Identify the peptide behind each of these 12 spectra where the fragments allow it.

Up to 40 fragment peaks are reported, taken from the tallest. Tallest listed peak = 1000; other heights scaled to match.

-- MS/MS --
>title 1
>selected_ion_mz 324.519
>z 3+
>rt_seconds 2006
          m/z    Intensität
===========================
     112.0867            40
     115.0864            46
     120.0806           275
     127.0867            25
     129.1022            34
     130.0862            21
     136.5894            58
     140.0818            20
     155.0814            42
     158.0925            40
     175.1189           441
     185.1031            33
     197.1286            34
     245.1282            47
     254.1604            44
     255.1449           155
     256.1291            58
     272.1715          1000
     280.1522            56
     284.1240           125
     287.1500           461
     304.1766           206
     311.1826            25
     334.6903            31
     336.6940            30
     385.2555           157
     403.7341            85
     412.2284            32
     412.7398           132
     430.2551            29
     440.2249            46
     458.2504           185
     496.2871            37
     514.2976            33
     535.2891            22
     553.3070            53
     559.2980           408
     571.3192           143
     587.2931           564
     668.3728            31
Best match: FRPGELPR (prob. 99%)
Formula: C44H70N14O11; Cleavages seen: 7 of 7
Ion assignments: 112.0867: imm. R-NH3; 120.0806: imm. F; 127.0867: internal-PG-CO; 136.5894: y2++; 155.0814: internal-PG; 158.0925: y1-NH3+; 175.1189: y1+; 254.1604: y2-H2O+; 255.1449: y2-NH3+; 272.1715: y2+; 284.1240: internal-PGE; 287.1500: b2-NH3+; 304.1766: b2+; 311.1826: internal-RPG; 334.6903: y6++; 385.2555: y3+; 403.7341: y7-H2O++; 412.7398: y7++; 430.2551: a4+; 440.2249: internal-RPGE; 458.2504: b4+; 496.2871: y4-H2O+; 514.2976: y4+; 553.3070: y5-H2O+; 559.2980: a5+; 571.3192: y5+; 587.2931: b5+; 668.3728: y6+

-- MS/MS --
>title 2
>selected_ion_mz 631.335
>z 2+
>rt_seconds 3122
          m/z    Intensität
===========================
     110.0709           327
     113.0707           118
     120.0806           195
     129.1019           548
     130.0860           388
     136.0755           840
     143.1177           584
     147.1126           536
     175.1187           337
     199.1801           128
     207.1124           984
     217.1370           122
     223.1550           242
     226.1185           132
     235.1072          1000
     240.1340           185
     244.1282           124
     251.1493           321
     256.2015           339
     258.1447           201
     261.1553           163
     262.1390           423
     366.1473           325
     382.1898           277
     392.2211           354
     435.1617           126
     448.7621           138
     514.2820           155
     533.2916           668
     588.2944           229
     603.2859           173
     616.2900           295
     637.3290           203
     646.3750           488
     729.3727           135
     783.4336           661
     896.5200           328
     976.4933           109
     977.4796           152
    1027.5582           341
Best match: AYMLHIGTLDK (prob. 99%)
Formula: C57H92N14O16S; Cleavages seen: 7 of 10
Ion assignments: 110.0709: imm. H; 129.1019: y1-H2O+; 130.0860: y1-NH3+; 136.0755: imm. Y; 147.1126: y1+; 207.1124: a2+; 223.1550: internal-LH-CO; 235.1072: b2+; 244.1282: y2-H2O+; 251.1493: internal-LH; 258.1447: y5-H2O++; 262.1390: y2+; 366.1473: b3+; 382.1898: internal-MLH; 392.2211: y7++; 448.7621: y8++; 514.2820: y9++; 533.2916: y5+; 588.2944: a5+; 616.2900: b5+; 646.3750: y6+; 729.3727: b6+; 783.4336: y7+; 896.5200: y8+; 1027.5582: y9+

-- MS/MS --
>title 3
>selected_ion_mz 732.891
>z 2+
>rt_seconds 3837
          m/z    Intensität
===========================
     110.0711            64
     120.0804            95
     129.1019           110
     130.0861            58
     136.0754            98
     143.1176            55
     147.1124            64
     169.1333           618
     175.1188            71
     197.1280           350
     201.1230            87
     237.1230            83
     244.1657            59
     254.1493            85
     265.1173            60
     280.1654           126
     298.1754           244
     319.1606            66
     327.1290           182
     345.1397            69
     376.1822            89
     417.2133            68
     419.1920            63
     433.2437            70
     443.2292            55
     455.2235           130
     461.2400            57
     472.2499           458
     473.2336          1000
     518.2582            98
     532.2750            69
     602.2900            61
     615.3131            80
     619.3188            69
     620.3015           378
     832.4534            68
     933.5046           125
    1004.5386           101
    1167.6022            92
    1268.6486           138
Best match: PVTYATVIFPGGN[Deamidated]K (prob. 99%)
Formula: C69H105N15O20; Cleavages seen: 10 of 13
Ion assignments: 120.0804: imm. F; 129.1019: y1-H2O+; 130.0861: y1-NH3+; 136.0754: imm. Y; 147.1124: y1+; 169.1333: a2+; 197.1280: b2+; 201.1230: internal-VT; 237.1230: internal-TY-CO; 265.1173: internal-TY; 280.1654: b3-H2O+; 298.1754: b3+; 319.1606: y3+; 327.1290: internal-PGGN[Deamidated]; 376.1822: y4+; 433.2437: a4+; 443.2292: b4-H2O+; 461.2400: b4+; 473.2336: y5+; 532.2750: b5+; 615.3131: b6-H2O+; 620.3015: y6+; 832.4534: y8+; 933.5046: y9+; 1004.5386: y10+; 1167.6022: y11+; 1268.6486: y12+

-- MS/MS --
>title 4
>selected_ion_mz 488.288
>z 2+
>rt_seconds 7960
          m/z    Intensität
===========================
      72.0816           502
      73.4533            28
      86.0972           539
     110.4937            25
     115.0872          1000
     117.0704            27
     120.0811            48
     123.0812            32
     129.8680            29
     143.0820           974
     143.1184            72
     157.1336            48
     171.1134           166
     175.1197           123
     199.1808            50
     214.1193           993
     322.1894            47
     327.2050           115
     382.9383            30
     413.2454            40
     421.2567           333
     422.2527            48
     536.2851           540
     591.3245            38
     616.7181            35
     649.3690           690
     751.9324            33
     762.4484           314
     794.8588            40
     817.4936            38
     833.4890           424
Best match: [Carbamyl]-VALLDVFR (prob. 99%)
Formula: C45H74N12O12; Cleavages seen: 7 of 7
Ion assignments: 72.0816: imm. V; 86.0972: imm. L/I; 115.0872: a1+; 120.0811: imm. F; 143.0820: b1+; 175.1197: y1+; 214.1193: b2+; 322.1894: y2+; 327.2050: b3+; 421.2567: y3+; 536.2851: y4+; 649.3690: y5+; 762.4484: y6+; 833.4890: y7+

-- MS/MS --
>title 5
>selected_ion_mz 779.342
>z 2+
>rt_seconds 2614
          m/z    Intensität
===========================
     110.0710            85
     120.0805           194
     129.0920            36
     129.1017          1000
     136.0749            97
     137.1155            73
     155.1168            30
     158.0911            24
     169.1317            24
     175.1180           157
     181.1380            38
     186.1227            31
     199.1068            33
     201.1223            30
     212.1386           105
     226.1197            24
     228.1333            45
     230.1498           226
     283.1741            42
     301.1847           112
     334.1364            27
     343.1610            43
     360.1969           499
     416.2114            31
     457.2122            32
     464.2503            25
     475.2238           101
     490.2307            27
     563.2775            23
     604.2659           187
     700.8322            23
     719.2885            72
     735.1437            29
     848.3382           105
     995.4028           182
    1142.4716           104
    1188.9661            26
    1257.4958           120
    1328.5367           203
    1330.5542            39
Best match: TKADFFEDEN[Deamidated]GQR (prob. 98%)
Formula: C66H96N18O26; Cleavages seen: 10 of 12
Ion assignments: 120.0805: imm. F; 158.0911: y1-NH3+; 175.1180: y1+; 212.1386: b2-H2O+; 230.1498: b2+; 283.1741: b3-H2O+; 301.1847: b3+; 334.1364: internal-ADF; 360.1969: y3+; 416.2114: b4+; 457.2122: y4-H2O+; 475.2238: y4+; 563.2775: b5+; 604.2659: y5+; 719.2885: y6+; 848.3382: y7+; 995.4028: y8+; 1142.4716: y9+; 1257.4958: y10+; 1328.5367: y11+

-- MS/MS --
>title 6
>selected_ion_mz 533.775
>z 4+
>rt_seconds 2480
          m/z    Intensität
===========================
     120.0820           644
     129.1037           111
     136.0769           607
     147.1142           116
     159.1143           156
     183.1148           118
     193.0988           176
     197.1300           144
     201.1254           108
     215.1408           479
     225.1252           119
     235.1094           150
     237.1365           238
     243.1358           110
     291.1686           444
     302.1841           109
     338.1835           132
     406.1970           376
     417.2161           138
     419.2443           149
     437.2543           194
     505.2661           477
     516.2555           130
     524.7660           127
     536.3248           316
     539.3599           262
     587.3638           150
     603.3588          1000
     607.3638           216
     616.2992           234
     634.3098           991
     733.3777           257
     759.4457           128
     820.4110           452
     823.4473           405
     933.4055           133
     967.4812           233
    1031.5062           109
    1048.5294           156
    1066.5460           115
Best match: VHTVVASNNGSVFSVEVDGSK (prob. 99%)
Formula: C91H146N26O33; Cleavages seen: 14 of 20
Ion assignments: 120.0820: imm. F; 129.1037: y1-H2O+; 147.1142: y1+; 183.1148: internal-TV-H2O; 201.1254: internal-TV; 235.1094: internal-FS; 237.1365: b2+; 291.1686: y3+; 338.1835: b3+; 406.1970: y4+; 419.2443: b4-H2O+; 437.2543: b4+; 505.2661: y5+; 524.7660: b11-H2O++; 536.3248: b5+; 607.3638: b6+; 616.2992: y6-H2O+; 634.3098: y6+; 733.3777: y7+; 820.4110: y8+; 967.4812: y9+; 1048.5294: b11-H2O+; 1066.5460: b11+

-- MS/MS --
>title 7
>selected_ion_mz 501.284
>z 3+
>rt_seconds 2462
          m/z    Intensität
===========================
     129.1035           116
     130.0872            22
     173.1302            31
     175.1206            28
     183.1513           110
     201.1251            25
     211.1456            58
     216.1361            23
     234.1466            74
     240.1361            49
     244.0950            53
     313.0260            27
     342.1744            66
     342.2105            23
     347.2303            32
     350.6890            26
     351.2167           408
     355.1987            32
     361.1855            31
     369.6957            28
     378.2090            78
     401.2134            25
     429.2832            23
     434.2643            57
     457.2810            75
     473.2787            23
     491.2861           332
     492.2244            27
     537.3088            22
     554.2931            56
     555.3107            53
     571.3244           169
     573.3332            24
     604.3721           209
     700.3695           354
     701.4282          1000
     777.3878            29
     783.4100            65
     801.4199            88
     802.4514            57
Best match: KQSINETPLGSLSK (prob. 99%)
Formula: C64H112N18O23; Cleavages seen: 9 of 13
Ion assignments: 129.1035: y1-H2O+; 130.0872: y1-NH3+; 173.1302: internal-SI-CO; 183.1513: internal-PL-CO; 201.1251: internal-SI; 211.1456: internal-PL; 216.1361: y2-H2O+; 234.1466: y2+; 240.1361: b2-NH3+; 244.0950: internal-NE; 342.1744: b6-NH3++; 342.2105: y7-H2O++; 347.2303: y3+; 350.6890: b6++; 351.2167: y7++; 355.1987: internal-PLGS; 401.2134: b7++; 429.2832: a4+; 434.2643: y4+; 457.2810: b4+; 473.2787: y5-H2O+; 491.2861: y5+; 554.2931: b5-NH3+; 571.3244: b5+; 604.3721: y6+; 700.3695: b6+; 701.4282: y7+; 783.4100: b7-H2O+; 801.4199: b7+

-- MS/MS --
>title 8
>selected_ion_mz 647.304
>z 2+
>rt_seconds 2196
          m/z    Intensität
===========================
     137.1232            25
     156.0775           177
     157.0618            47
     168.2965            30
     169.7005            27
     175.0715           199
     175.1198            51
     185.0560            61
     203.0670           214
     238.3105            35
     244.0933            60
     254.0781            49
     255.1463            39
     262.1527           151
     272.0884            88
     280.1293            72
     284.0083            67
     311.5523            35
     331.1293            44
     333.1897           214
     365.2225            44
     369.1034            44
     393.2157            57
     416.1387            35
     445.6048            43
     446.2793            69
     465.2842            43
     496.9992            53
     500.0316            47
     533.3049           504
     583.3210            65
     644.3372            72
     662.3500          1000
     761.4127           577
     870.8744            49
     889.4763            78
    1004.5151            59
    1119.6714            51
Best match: DSSDQVESLASR (prob. 99%)
Formula: C50H84N16O24; Cleavages seen: 10 of 11
Ion assignments: 175.0715: a2+; 175.1198: y1+; 185.0560: b2-H2O+; 203.0670: b2+; 244.0933: internal-DQ; 262.1527: y2+; 272.0884: b3-H2O+; 331.1293: internal-SDQ; 333.1897: y3+; 446.2793: y4+; 533.3049: y5+; 644.3372: y6-H2O+; 662.3500: y6+; 761.4127: y7+; 889.4763: y8+; 1004.5151: y9+

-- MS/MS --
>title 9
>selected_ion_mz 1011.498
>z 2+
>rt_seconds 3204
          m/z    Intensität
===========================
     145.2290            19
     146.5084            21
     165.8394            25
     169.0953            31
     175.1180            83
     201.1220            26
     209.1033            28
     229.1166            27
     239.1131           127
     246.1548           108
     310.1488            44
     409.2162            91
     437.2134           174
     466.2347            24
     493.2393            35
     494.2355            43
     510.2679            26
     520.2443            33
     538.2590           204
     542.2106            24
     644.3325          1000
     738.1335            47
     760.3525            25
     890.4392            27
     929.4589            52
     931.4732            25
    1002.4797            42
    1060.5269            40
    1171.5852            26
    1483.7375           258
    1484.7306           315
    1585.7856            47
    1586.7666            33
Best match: DLAHTPSQLEGLDPATEAR selected as M+1 (prob. 90%)
Formula: C85H137N25O32; Cleavages seen: 8 of 18
Ion assignments: 169.0953: internal-PA; 175.1180: y1+; 201.1220: a2+; 209.1033: internal-AH; 229.1166: b2+; 239.1131: internal-HT; 246.1548: y2+; 310.1488: internal-AHT; 409.2162: a4+; 437.2134: b4+; 510.2679: a5+; 520.2443: b5-H2O+; 538.2590: b5+; 644.3325: y6+; 929.4589: y9+; 1002.4797: parent-NH3++; 1171.5852: y11+; 1483.7375: y14+; 1484.7306: y14+ M+1

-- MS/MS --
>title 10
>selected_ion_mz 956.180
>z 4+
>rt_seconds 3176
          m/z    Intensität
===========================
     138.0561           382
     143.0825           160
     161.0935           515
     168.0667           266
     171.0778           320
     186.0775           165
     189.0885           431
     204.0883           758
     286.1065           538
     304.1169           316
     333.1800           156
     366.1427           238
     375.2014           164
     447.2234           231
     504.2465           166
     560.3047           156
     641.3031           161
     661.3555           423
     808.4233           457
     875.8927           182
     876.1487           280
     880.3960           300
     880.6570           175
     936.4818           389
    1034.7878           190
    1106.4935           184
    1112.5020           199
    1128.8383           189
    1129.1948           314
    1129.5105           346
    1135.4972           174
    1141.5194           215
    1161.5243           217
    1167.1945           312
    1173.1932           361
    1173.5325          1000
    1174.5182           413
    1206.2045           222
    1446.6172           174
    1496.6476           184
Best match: TSDPSTLQVEMFC[Carbamidomethyl]QREAERC[Carbamidomethyl]TGASWQFATNGEK (prob. 60%)
Ion assignments: 161.0935: a2+; 171.0778: b2-H2O+; 189.0885: b2+; 286.1065: b3-H2O+; 304.1169: b3+; 333.1800: y3+; 447.2234: y4+; 1173.5325: y30+++; 1496.6476: b13+

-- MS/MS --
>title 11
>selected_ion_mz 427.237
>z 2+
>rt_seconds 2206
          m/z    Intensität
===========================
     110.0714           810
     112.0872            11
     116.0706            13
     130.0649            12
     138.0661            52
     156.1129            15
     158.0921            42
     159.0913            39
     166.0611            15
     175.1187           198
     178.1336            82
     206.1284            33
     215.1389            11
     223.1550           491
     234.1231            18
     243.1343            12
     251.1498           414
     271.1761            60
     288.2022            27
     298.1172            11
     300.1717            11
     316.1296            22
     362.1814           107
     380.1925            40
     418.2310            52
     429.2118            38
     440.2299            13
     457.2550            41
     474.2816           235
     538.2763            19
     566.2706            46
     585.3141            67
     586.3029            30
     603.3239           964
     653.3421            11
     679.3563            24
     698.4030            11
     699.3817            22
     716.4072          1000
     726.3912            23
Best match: HLEWLR (prob. 99%)
Formula: C40H60N12O9; Cleavages seen: 5 of 5
Ion assignments: 110.0714: imm. H; 112.0872: imm. R-NH3; 158.0921: y1-NH3+; 159.0913: imm. W; 175.1187: y1+; 215.1389: internal-LE-CO; 223.1550: a2+; 243.1343: internal-LE; 251.1498: b2+; 271.1761: y2-NH3+; 288.2022: y2+; 298.1172: internal-EW-H2O; 300.1717: internal-WL; 316.1296: internal-EW; 362.1814: b3-H2O+; 380.1925: b3+; 418.2310: parent-H2O++; 429.2118: internal-LEW; 457.2550: y3-NH3+; 474.2816: y3+; 538.2763: a4+; 566.2706: b4+; 585.3141: y4-H2O+; 586.3029: y4-NH3+; 603.3239: y4+; 679.3563: b5+; 698.4030: y5-H2O+; 699.3817: y5-NH3+; 716.4072: y5+

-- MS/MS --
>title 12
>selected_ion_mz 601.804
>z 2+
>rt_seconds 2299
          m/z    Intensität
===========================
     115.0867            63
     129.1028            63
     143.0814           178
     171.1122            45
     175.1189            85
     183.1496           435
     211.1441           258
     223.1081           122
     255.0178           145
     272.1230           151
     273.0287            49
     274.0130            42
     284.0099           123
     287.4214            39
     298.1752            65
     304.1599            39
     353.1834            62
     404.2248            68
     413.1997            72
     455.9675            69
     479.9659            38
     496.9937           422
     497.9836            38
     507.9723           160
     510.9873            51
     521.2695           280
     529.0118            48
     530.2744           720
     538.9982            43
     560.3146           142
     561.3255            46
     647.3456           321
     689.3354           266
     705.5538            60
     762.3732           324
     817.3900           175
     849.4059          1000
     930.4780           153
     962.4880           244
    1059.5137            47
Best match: [Acetyl]-TPLSDSGVTQR (prob. 99%)
Formula: C49H83N15O20; Cleavages seen: 8 of 10
Ion assignments: 175.1189: y1+; 183.1496: internal-PL-CO; 211.1441: internal-PL; 223.1081: b2-H2O+; 298.1752: internal-PLS; 404.2248: y3+; 413.1997: internal-PLSD; 521.2695: y10-H2O++; 530.2744: y10++; 560.3146: y5+; 647.3456: y6+; 762.3732: y7+; 849.4059: y8+; 962.4880: y9+

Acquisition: Sample organism: Homo sapiens. Cleaved with trypsin. Note that fragmentation was by HCD.